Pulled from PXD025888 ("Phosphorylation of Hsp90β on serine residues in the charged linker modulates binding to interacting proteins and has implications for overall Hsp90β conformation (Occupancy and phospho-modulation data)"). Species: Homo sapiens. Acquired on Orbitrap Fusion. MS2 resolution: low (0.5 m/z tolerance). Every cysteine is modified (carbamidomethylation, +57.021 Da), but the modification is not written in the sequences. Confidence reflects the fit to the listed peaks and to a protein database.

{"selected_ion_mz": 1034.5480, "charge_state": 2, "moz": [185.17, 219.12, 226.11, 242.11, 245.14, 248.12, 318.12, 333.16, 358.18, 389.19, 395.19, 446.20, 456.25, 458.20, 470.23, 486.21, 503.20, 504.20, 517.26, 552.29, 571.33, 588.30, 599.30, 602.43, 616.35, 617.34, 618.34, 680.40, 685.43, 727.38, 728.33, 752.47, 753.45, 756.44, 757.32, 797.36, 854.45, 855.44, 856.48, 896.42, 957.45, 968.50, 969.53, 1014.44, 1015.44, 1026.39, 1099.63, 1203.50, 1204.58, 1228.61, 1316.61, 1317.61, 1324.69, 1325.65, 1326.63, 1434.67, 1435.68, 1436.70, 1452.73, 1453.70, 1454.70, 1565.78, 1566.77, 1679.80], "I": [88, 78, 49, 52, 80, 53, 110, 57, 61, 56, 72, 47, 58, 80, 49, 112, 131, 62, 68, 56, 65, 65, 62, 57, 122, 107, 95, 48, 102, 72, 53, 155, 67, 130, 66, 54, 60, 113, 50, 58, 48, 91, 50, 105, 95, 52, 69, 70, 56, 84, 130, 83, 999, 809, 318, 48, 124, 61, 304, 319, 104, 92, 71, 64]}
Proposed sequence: VAM[Oxidation]ANIQPQMLVAGATSIAR[Label:13C(6)15N(4)]
Assignment confidence: 99%
Alternatives: nothing close
PTMs: oxidation on M3 and a heavy SILAC label on R20
Theoretical neutral mass: 2067.0844 Da
Precursor error: -1.4 ppm
Protein: Vinculin (VCL, P18206)
Location: 739-758
Protein's organism: Homo sapiens
Residues whose order the peaks leave open: V1-M3, P8-Q9, G14-T16, S17-A19
Assignments:
| m/z | ion |
|---|---|
| 185.17 | y1 |
| 318.12 | b3 |
| 389.19 | b4 |
| 456.25 | y4 |
| 486.21 | b5-NH3 |
| 503.20 | b5 |
| 588.30 | a6 |
| 599.30 | b6-NH3 |
| 616.35 | b6 |
| 685.43 | y7 |
| 727.38 | b7-NH3 |
| 756.44 | y8 |
| 757.32 | y8+i |
| 855.44 | y9 |
| 856.48 | y9+i |
| 968.50 | y10 |
| 1099.63 | y11 |
| 1324.69 | y13 |
| 1325.65 | y13+i |
| 1434.67 | y14-H2O |
| 1435.68 | y14-NH3 |
| 1436.70 | y14-NH3+i |
| 1452.73 | y14 |
| 1453.70 | y14+i |
| 1565.78 | y15 |
| 1566.77 | y15+i |
| 1679.80 | y16 |